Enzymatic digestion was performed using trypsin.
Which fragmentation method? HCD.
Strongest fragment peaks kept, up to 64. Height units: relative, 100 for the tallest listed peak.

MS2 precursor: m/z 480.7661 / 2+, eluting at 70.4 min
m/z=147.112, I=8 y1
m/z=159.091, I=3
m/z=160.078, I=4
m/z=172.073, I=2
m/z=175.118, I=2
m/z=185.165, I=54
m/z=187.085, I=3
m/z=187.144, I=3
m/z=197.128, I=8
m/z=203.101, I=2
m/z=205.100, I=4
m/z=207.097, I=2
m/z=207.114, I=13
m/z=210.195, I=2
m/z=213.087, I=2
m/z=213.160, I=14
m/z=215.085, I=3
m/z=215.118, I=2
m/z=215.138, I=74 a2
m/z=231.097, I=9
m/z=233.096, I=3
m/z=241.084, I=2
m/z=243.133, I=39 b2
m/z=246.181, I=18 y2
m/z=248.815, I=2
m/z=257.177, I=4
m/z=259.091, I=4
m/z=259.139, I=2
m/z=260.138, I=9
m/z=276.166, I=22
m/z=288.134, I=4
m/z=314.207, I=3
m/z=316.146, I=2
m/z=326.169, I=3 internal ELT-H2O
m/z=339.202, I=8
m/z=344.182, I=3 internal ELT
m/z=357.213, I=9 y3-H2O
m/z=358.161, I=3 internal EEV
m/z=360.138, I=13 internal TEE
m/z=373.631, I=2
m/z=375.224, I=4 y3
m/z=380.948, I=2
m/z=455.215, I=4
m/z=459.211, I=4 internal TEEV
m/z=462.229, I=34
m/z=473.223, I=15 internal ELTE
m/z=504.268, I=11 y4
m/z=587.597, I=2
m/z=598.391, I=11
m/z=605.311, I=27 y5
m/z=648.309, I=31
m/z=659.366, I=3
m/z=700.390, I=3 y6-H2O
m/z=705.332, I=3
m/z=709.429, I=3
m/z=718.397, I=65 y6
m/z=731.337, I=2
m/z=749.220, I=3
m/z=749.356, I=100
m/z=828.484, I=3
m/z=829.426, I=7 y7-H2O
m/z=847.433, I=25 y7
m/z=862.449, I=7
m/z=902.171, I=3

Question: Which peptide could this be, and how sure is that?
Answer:
* LELTEEVK: 99%

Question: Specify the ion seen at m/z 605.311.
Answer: Identity of m/z 605.311: y5 - the last 5 residues (TEEVK), charge 1+.

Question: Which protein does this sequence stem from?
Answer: 3-oxoacyl-[acyl-carrier-protein] synthase 2 (B9G79_09055, A0A1Z3N8A4, Bdellovibrio bacteriovorus), residues 100 to 107.